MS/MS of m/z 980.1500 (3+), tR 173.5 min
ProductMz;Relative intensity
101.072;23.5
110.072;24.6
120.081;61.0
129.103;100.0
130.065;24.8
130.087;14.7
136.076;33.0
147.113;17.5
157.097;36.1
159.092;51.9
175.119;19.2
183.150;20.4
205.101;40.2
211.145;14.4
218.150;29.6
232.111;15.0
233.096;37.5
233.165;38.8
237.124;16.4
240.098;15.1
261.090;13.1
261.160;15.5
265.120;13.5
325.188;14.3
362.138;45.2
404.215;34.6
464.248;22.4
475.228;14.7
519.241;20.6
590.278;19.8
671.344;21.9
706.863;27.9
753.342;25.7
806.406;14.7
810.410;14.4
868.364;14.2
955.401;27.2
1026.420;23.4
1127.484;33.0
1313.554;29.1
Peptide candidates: {"TMELKPLNVSNNALVWTASDYADGEAK via the M+1 peak": "90%"}
Mods: none | Molecular formula: C128H201N33O44S | Calculated monoisotopic mass: 2936.4226 Da | Bond coverage: 16 of 26 | From protein: E3 SUMO-protein ligase RanBP2 (RANBP2, P49792) | Precursor neutral mass: 2937.428 Da (M+1 peak)
Annotation:
- y1-H2O, 129.103
- y1-NH3, 130.087
- immonium Y, 136.076
- y1, 147.113
- immonium W, 159.092
- PL-CO internal, 183.150
- a2, 205.101
- PL internal, 211.145
- y2, 218.150
- b2, 233.096
- ME internal, 261.090
- PLN internal, 325.188
- b3, 362.138
- y4, 404.215
- b8(2+), 464.248
- b4, 475.228
- y5, 519.241
- y6, 590.278
- b12(2+), 671.344
- b13(2+), 706.863
- y7, 753.342
- y8, 868.364
- y9, 955.401
- y11, 1127.484
- y12, 1313.554

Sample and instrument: The sample analysed here came from Homo sapiens. Recorded for this sample: material: peripheral blood mononuclear cells; treatment: untreated control; extract: nuclear proteins; method: Q Exactive LC-MS/MS. Cleavage enzyme: trypsin. Fragmentation method: HCD.